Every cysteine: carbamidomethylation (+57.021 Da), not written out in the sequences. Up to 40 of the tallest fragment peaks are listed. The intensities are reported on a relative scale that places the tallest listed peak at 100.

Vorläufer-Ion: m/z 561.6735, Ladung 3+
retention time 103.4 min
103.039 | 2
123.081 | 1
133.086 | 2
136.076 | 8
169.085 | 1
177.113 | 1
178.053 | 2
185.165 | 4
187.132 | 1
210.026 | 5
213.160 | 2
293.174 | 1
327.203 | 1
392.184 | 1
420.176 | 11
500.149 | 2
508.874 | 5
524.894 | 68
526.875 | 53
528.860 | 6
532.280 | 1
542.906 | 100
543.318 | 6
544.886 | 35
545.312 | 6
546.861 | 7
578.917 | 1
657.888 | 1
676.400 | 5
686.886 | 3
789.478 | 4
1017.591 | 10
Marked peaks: 676.400 y6, 789.478 y7 +L, 1017.591 y9 +DL, 657.888 y12++ +PSL, 213.160 b2 +LV, 185.165 a2
First choice: LVVGPSLDLLSQKSVK (good, 90%)
Calculated monoisotopic mass: 1681.9978 Da; Intensity explained: 7%; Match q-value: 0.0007; Source protein: Uncharacterized protein (CHLRE_16g685400v5, A8ISA5); Residues: 61-76; Taxon: Chlamydomonas reinhardtii; Observed mass: 1681.999 Da; Order not fixed by the main ion series: L1-V2, V3-G4, P5-L7, D8-L9, S11-K16

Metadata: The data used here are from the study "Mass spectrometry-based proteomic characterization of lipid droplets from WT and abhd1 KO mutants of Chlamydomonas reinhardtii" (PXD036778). The biological material was derived from Chlamydomonas reinhardtii. Recorded for this sample: material: isolated lipid droplets; treatment: nitrogen starvation; genotype: wild type. Cleavage enzyme: trypsin. The instrument used was Q Exactive HF.